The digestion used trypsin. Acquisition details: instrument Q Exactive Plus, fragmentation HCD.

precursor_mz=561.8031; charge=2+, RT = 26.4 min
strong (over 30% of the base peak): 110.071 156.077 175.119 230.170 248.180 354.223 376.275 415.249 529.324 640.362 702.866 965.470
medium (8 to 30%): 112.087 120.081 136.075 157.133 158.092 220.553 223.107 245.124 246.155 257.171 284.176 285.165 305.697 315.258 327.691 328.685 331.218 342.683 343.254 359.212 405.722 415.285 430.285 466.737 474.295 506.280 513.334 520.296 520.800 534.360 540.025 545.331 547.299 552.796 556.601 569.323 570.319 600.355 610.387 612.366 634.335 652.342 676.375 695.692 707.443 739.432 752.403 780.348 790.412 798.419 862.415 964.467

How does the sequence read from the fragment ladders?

Since the precursor at m/z 561.8031 has charge 2+, its neutral mass is 1121.592 Da.

b ladder from the N-terminus, baseline proton = 1.007:
b1 343.254: +342.247 = L/I with the terminal +229.16
b2 474.295: +131.041 = M
b3 545.331: +71.036 = A
b4 676.375: +131.044 = M
b5 790.412: +114.037 = N
(MH+ - H2O) less the final b ion: 314.18 = an unresolved gap

These steps get as far as [+229.1629]-LMAMN[gap 314.18], leaving the gaps open. Each L may be isoleucine.

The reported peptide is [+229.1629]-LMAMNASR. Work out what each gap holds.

ASR accounts for the 314.18 gap (calc. 314.170).
The peptide's calculated mass is 1121.589 Da.

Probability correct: 0.99
Assignments: y1 (175.119) | y7 (780.348) | b1 (343.254) | b2 (474.295) | b3 (545.331) | b4 (676.375) | b5 (790.412) | y1-NH3 (158.092) | y2-NH3 (245.124) | a1 (315.258) | prec-H2O 2+ (552.796) | R-NH3 immonium (112.087) | tag ion (230.170)